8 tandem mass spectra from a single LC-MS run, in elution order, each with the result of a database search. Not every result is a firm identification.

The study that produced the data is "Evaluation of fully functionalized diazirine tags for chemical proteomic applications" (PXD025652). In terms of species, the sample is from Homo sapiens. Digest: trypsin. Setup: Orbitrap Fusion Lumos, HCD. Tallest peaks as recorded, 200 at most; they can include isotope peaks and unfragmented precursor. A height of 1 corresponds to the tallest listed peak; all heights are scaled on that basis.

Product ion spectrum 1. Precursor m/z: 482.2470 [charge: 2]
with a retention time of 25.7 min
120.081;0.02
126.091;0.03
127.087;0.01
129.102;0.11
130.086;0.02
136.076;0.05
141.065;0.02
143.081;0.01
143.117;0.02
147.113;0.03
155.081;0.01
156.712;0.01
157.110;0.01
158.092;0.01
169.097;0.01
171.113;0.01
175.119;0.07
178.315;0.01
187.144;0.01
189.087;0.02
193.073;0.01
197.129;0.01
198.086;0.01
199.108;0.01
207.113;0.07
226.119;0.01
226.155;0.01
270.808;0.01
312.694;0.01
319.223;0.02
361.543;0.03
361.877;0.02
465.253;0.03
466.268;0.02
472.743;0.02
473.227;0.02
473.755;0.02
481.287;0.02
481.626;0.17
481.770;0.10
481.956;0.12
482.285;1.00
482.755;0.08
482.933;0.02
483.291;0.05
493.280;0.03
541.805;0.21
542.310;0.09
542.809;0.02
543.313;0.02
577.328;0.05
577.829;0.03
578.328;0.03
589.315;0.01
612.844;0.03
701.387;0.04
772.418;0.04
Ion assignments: none
Best candidate: no peptide assigned

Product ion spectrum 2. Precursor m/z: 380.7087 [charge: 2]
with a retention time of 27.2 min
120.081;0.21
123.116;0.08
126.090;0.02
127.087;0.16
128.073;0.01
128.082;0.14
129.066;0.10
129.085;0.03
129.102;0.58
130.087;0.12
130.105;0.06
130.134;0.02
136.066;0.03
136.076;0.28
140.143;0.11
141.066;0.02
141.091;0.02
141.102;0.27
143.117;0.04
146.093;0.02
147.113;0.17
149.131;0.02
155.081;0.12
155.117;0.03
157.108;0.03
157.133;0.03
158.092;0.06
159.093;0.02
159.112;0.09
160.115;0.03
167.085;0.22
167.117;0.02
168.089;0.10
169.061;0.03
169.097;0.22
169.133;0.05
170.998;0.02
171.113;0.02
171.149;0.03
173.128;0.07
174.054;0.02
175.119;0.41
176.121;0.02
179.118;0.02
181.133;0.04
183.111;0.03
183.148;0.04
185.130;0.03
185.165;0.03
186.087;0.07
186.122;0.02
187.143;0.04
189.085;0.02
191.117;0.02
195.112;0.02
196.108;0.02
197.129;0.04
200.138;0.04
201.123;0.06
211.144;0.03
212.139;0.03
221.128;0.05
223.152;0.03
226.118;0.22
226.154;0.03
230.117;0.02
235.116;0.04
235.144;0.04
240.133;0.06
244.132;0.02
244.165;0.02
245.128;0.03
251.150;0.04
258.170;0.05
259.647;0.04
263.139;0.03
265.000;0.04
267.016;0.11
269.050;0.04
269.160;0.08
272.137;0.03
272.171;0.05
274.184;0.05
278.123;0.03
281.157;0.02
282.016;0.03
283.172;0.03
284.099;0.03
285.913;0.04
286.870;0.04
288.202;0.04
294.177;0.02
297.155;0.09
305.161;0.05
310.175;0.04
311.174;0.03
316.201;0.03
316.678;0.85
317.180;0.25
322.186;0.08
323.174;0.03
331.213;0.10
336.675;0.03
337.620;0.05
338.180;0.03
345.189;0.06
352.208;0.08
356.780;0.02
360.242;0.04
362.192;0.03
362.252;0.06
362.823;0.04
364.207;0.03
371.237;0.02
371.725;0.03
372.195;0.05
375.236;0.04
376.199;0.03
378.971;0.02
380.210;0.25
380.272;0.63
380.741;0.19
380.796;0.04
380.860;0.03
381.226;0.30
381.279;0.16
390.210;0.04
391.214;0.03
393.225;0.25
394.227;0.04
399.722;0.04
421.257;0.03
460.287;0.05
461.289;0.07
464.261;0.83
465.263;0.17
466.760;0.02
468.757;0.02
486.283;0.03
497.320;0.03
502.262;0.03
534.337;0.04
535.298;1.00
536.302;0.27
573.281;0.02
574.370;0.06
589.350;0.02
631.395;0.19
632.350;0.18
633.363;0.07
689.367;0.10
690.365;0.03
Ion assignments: 175.119 y1 +R, 322.186 y2 +F, 393.225 y3 +A, 464.261 y4 +A, 535.298 y5 +A, 632.350 y6 +P, 316.678 y6^2, 689.367 y7 +G, 345.189 y7^2, 129.066 b2 +AG, 226.118 b3 +P, 297.155 b4 +A, 157.108 y1-H2O, 158.092 y1-NH3, 305.161 y2-NH3, 376.199 y3-NH3, 336.675 y7-NH3^2, 269.160 a4, 372.195 precursor-NH3^2, 127.087 internal GP-CO, 141.102 internal PA-CO, 155.081 internal GP, 169.097 internal PA, 240.133 internal PAA, 120.081 Imm-F, 159.093 y1-NH3 M+1, 176.121 y1 M+1, 317.180 y6^2 M+1, 394.227 y3 M+1, 465.263 y4 M+1, 536.302 y5 M+1, 690.365 y7 M+1
Best candidate: AGPAAAFR 99%

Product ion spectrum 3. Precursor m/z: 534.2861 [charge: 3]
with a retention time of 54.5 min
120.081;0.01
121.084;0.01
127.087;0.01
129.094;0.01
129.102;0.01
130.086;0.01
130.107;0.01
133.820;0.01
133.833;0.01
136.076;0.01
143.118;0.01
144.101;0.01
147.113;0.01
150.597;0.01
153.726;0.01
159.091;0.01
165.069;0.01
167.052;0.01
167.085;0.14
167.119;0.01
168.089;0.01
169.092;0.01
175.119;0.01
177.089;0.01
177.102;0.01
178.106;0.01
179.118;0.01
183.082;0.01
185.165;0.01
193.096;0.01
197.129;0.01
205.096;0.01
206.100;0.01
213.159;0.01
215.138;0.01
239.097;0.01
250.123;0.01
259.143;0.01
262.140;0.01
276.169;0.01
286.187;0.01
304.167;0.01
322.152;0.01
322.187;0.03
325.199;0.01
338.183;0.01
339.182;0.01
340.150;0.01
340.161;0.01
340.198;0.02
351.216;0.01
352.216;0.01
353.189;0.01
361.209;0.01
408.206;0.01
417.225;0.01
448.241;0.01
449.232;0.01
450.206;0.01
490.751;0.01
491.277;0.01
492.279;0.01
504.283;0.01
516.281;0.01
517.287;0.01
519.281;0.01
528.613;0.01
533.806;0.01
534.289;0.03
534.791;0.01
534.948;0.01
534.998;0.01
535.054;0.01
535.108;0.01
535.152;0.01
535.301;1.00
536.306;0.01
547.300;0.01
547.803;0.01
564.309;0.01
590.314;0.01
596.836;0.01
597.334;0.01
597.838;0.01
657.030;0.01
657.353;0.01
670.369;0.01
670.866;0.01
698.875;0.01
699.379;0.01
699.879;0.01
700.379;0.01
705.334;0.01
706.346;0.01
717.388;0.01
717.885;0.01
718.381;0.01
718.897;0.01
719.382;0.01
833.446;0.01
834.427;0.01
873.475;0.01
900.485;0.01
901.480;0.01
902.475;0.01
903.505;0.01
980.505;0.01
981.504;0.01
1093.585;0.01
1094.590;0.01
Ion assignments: 147.113 y1 +K, 262.140 y2 +D, 361.209 y3 +V, 448.241 y4 +S, 519.281 y5 +A, 590.314 y6 +A, 705.334 y7 +D, 833.446 y8 +K, 417.225 y8^2, 980.505 y9 +F, 490.751 y9^2, 1093.585 y10 +L, 547.300 y10^2, 596.836 y11^2 +V, 670.369 y12^2 +F, 698.875 y13^2 +G, 205.096 b2 +GF, 129.102 y1-H2O, 130.086 y1-NH3, 177.102 a2, 528.613 precursor-NH3^3, 120.081 Imm-F, 121.084 Imm-F M+1, 130.107 y1-H2O M+1, 178.106 a2 M+1, 206.100 b2 M+1, 547.803 y10^2 M+1, 597.334 y11^2 M+1, 597.838 y11^2 M+2, 670.866 y12^2 M+1, 699.379 y13^2 M+1, 699.879 y13^2 M+2, 700.379 y13^2 M+3, 981.504 y9 M+1, 1094.590 y10 M+1
Best candidate: GFGFVLFKDAASVDK 90%

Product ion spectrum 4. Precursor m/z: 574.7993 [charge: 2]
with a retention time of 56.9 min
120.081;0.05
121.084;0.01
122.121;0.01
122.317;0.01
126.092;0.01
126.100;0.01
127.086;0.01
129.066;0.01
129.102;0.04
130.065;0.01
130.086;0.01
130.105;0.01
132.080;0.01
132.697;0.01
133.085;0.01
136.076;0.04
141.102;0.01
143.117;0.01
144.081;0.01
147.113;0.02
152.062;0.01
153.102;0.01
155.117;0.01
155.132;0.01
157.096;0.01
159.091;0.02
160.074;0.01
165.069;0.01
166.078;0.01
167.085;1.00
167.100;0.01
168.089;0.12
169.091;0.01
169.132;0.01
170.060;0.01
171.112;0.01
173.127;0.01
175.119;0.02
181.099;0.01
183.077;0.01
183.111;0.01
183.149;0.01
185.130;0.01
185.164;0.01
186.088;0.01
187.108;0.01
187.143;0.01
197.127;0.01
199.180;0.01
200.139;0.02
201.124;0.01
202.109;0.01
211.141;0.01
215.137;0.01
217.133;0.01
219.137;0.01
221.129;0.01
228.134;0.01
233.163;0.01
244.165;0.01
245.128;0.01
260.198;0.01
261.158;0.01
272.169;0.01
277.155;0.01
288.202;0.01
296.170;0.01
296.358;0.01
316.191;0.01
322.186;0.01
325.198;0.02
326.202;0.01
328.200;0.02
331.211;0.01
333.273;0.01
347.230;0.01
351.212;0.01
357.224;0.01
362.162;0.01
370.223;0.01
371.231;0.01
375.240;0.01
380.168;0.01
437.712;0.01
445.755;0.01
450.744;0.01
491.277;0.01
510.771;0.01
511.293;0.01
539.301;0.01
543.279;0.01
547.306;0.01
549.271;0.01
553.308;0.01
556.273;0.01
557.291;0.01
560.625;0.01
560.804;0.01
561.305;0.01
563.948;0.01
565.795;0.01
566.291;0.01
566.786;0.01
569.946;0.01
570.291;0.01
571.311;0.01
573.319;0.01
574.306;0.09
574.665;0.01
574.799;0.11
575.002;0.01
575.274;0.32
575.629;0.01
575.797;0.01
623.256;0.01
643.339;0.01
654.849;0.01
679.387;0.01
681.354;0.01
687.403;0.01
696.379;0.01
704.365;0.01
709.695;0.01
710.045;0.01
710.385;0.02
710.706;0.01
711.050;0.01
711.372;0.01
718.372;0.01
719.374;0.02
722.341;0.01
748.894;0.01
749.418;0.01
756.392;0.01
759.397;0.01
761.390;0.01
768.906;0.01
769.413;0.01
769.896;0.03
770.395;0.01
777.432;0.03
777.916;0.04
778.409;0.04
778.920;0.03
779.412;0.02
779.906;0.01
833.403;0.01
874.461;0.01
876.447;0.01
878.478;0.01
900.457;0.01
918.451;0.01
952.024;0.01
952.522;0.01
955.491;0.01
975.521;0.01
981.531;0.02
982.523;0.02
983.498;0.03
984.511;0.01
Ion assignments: none
Best candidate: unidentified

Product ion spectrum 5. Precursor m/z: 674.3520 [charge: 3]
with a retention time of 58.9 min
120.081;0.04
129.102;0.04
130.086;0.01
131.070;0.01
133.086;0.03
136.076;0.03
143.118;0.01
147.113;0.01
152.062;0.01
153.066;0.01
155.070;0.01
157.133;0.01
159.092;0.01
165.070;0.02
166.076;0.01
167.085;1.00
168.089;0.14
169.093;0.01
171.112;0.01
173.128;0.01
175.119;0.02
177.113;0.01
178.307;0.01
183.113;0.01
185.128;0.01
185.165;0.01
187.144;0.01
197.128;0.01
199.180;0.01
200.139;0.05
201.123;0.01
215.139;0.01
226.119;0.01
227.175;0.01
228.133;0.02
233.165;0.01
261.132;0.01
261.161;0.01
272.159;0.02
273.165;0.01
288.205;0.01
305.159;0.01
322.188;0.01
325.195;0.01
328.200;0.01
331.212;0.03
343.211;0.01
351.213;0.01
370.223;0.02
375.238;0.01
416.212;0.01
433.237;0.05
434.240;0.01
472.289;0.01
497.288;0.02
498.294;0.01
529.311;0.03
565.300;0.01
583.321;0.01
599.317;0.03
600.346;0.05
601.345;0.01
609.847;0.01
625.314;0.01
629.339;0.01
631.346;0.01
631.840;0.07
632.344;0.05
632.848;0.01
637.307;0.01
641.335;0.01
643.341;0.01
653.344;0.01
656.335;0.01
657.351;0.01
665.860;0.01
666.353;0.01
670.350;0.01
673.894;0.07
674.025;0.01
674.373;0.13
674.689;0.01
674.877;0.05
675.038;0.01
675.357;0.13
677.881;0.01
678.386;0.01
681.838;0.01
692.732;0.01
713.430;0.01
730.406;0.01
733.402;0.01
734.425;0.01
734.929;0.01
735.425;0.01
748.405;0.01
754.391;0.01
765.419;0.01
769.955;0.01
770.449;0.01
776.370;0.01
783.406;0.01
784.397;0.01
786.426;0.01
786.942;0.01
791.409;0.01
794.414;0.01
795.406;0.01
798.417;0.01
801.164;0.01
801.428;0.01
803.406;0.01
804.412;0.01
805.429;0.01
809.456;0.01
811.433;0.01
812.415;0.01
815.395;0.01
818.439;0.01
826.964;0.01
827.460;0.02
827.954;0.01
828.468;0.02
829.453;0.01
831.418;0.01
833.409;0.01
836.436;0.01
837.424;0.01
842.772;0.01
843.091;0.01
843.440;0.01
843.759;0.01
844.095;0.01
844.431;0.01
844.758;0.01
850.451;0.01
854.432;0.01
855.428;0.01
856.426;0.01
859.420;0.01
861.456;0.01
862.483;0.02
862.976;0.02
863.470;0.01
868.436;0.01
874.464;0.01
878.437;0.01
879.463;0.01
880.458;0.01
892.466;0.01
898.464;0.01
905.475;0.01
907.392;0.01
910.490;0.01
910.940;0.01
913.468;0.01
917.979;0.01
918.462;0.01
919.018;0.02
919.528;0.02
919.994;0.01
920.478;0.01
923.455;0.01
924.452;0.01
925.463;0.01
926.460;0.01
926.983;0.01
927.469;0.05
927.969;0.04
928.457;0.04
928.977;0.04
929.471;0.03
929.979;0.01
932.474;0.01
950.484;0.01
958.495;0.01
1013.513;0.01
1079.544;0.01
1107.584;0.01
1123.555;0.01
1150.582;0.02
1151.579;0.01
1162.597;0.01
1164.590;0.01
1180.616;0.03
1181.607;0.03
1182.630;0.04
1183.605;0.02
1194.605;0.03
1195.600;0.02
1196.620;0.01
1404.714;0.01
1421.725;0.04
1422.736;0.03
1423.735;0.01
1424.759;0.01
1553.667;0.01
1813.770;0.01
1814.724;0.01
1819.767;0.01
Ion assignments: 175.119 y1 +R, 529.311 y5, 600.346 y6 +A, 641.335 y17^3, 197.128 b2 +VP, 653.344 b5 +HRY, 868.436 b7 +QS, 925.463 b8 +G, 795.406 b14^2, 880.458 b16^2 +LG, 583.321 y6-NH3, 843.440 b15-NH3^2, 136.076 Imm-Y, 601.345 y6 M+1, 926.460 b8 M+1
Best candidate: VPHRYQSGYHPVAPLGSR 60%

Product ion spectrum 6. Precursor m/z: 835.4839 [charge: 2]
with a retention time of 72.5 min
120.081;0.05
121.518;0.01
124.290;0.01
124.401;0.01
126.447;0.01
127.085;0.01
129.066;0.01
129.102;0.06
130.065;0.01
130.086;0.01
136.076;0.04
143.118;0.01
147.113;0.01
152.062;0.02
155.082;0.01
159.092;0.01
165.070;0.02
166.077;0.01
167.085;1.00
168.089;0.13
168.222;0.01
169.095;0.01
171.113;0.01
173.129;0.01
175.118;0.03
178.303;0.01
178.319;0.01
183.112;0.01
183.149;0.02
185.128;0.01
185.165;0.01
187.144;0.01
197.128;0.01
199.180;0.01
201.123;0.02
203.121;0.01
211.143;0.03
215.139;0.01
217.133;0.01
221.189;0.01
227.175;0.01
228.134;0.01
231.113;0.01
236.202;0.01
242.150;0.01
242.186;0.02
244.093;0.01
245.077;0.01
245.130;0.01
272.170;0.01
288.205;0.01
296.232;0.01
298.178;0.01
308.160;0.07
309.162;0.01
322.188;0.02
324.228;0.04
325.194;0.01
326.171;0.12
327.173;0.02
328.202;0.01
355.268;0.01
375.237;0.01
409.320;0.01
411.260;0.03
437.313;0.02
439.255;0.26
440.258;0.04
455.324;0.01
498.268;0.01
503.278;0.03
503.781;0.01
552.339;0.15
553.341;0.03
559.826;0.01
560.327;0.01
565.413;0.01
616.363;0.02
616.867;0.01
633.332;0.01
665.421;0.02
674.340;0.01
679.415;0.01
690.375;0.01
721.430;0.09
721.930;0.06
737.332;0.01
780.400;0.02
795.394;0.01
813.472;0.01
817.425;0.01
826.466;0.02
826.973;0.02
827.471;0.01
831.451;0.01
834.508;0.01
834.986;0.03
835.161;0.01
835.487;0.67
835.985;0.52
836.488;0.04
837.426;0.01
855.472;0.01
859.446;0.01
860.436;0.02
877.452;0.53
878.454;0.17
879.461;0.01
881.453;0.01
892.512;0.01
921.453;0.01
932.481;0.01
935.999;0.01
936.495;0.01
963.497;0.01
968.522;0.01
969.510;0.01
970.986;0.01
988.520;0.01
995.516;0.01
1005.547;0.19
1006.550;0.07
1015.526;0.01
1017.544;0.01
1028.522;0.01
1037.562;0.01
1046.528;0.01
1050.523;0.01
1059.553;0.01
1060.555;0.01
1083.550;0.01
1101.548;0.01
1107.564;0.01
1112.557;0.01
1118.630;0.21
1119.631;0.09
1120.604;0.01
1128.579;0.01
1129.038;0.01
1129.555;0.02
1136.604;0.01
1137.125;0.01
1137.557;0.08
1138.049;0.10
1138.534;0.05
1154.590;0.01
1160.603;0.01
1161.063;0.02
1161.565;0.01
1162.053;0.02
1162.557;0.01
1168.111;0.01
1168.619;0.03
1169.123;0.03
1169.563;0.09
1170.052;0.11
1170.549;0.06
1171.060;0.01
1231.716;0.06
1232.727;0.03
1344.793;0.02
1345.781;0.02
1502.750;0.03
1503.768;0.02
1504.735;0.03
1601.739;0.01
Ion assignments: 175.118 y1 +R, 288.205 y2 +L, 1005.547 y8, 503.278 y8^2, 1118.630 y9 +I, 559.826 y9^2, 1231.716 y10 +L, 616.363 y10^2, 1344.793 y11 +L, 721.430 y12^2 +P, 326.171 b3 +DLP, 439.255 b4 +L, 552.339 b5 +L, 665.421 b6 +I, 988.520 y8-NH3, 308.160 b3-H2O, 1119.631 b10-CH4SO, 201.123 a2, 298.178 a3, 411.260 a4, 835.487 precursor^2, 324.228 internal LPL, 437.313 internal LPLL, 309.162 b3-H2O M+1, 327.173 b3 M+1, 440.258 b4 M+1, 503.781 y8^2 M+1, 553.341 b5 M+1, 560.327 y9^2 M+1, 616.867 y10^2 M+1, 721.930 y12^2 M+1, 835.985 precursor^2 M+1, 836.488 precursor^2 M+2, 1006.550 y8 M+1, 1232.727 y10 M+1
Best candidate: DLPLLIENM(+15.99)KKALR 90%

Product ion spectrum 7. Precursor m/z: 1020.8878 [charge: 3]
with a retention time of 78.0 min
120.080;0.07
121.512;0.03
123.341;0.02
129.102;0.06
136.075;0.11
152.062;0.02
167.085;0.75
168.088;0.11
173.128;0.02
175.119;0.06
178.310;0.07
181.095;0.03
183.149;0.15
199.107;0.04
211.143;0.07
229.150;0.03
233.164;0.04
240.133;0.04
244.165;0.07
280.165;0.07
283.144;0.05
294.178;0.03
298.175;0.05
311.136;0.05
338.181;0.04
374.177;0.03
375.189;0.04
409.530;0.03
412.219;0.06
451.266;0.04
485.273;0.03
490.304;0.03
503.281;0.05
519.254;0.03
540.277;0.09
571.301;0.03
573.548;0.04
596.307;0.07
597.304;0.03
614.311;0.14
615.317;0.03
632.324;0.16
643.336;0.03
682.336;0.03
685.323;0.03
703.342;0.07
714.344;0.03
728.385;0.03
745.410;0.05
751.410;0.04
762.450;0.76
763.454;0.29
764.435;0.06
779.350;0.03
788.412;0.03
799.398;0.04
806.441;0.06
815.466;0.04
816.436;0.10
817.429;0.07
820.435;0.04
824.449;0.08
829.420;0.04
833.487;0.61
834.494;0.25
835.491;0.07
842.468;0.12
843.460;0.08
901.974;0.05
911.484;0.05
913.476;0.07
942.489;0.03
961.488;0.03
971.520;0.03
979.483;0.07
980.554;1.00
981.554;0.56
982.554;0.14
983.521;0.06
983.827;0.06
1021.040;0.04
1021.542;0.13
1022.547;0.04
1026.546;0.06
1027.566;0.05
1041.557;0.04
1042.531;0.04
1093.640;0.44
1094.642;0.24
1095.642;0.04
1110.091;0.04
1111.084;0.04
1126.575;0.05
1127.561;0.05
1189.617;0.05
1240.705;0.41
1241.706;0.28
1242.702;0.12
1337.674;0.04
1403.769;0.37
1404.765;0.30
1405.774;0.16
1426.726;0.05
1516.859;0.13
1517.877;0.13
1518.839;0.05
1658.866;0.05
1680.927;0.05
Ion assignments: 175.119 y1 +R, 338.181 y2 +Y, 451.266 y3 +I, 762.450 y6 +PTL, 833.487 y7 +A, 980.554 y8 +F, 1093.640 y9 +L, 1240.705 y10 +F, 1403.769 y11 +Y, 1516.859 y12 +L, 1110.091 y18^2, 632.324 b6, 842.468 b8 +PI, 240.133 b2-H2O, 614.311 b6-H2O, 824.449 b8-H2O, 820.435 b15-H2O^2, 901.974 b16-H2O^2, 1189.617 b21-H2O^2, 181.095 internal PT-H2O, 183.149 internal PI-CO, 199.107 internal PT, 211.143 internal PI, 280.165 internal TVP-H2O, 283.144 internal YF-CO, 298.175 internal TVP, 311.136 internal YF, 375.189 internal SSTV, 412.219 internal PTVN, 519.254 internal NQYL, 540.277 internal PTVNQ, 703.342 internal PTVNQY, 120.080 Imm-F, 136.075 Imm-Y, 615.317 b6-H2O M+1, 763.454 y6 M+1, 834.494 y7 M+1, 835.491 y7 M+2, 981.554 y8 M+1, 982.554 y8 M+2, 1094.642 y9 M+1, 1095.642 y9 M+2, 1241.706 y10 M+1, 1242.702 y10 M+2, 1404.765 y11 M+1, 1405.774 y11 M+2
Best candidate: EKSSTVPIPTVNQYLYFLFAPTLIYR 90%

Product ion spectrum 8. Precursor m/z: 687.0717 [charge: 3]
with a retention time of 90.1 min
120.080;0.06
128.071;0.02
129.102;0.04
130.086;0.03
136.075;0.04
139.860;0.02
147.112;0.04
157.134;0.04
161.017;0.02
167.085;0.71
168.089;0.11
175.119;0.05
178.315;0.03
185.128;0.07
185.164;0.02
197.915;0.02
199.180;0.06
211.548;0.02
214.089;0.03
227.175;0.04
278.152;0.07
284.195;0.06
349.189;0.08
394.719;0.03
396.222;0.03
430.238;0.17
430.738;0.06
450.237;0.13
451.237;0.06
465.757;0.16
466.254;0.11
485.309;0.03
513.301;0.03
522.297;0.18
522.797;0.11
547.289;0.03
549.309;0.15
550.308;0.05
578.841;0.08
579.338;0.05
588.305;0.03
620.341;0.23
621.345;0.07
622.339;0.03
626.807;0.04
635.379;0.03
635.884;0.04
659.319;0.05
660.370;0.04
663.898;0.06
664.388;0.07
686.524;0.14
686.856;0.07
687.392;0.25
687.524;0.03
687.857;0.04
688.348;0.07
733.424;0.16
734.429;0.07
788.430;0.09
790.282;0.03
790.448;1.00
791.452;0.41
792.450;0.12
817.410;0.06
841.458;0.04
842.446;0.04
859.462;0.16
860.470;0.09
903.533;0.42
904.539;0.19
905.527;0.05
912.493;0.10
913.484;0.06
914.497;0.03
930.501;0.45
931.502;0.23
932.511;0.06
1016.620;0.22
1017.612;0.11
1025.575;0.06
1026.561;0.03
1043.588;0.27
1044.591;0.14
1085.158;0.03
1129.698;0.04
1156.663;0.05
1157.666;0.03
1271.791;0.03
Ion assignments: 147.112 y1 +K, 278.152 y2 +M, 349.189 y3 +A, 450.237 y4 +T, 549.309 y5 +V, 620.341 y6 +A, 733.424 y7 +L, 790.448 y8 +G, 903.533 y9 +L, 1016.620 y10 +L, 1129.698 y11 +I, 185.128 b2 +IA, 588.305 b6, 788.430 b8 +TV, 859.462 b9 +A, 930.501 b10 +A, 1043.588 b11 +I, 1156.663 b12 +L, 129.102 y1-H2O, 130.086 y1-NH3, 841.458 b9-H2O, 842.446 b9-NH3, 912.493 b10-H2O, 913.484 b10-NH3, 1025.575 b11-H2O, 1026.561 b11-NH3, 157.134 a2, 199.180 internal IL-CO, 227.175 internal IL, 284.195 internal LLG, 120.080 Imm-F, 451.237 y4 M+1, 550.308 y5 M+1, 621.345 y6 M+1, 734.429 y7 M+1, 791.452 y8 M+1, 792.450 y8 M+2, 860.470 b9 M+1, 904.539 y9 M+1, 931.502 b10 M+1, 932.511 b10 M+2, 1044.591 b11 M+1, 1157.666 b12 M+1
Best candidate: IAAQGFTVAAILLGLAVTAMK 99%